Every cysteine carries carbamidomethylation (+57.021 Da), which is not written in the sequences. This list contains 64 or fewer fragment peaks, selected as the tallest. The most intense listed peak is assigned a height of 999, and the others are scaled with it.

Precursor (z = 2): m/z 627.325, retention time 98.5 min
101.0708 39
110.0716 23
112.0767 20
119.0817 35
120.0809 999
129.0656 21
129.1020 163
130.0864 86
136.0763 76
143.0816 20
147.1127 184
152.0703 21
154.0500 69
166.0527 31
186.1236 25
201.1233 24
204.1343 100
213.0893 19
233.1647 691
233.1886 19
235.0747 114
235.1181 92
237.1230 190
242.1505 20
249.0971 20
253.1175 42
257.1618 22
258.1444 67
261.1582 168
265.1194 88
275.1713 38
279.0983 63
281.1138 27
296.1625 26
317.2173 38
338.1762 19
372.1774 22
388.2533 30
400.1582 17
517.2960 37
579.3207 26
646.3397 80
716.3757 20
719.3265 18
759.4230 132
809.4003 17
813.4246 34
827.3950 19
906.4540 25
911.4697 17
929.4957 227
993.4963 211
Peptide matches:
1. FLSM[Oxidation]LEELQK	secure
Modifications: oxidation on M4
Formula: C56H92N12O18S
Calculated monoisotopic mass: 1252.6373 Da
Intensity explained: 73%
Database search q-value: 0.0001
Measured neutral mass: 1252.635 Da
Explained peaks:
* 120.0809 = Imm-F
* 233.1647 = a(2)
* 929.4957 = y(8)-CH4SO
* 993.4963 = y(8)
* 147.1127 = y(1)
* 261.1582 = b(2)
* 129.1020 = y(1)-H2O
* 759.4230 = y(6)
* 235.0747 = internal-SM[Oxidation]
* 130.0864 = y(1)-NH3
* 646.3397 = y(5)
* 258.1444 = y(2)-NH3
* 101.0708 = Imm-Q
* 275.1713 = y(2)
* 517.2960 = y(4)
* 388.2533 = y(3)
* 906.4540 = y(7)
* 201.1233 = internal-LS
* 372.1774 = internal-LEE
* 257.1618 = y(2)-H2O
* 242.1505 = internal-LQ

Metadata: Derived from Taeniopygia guttata. Proteins were cut into peptides with trypsin. The mass spectrometer used was Q Exactive, with HCD as the fragmentation method.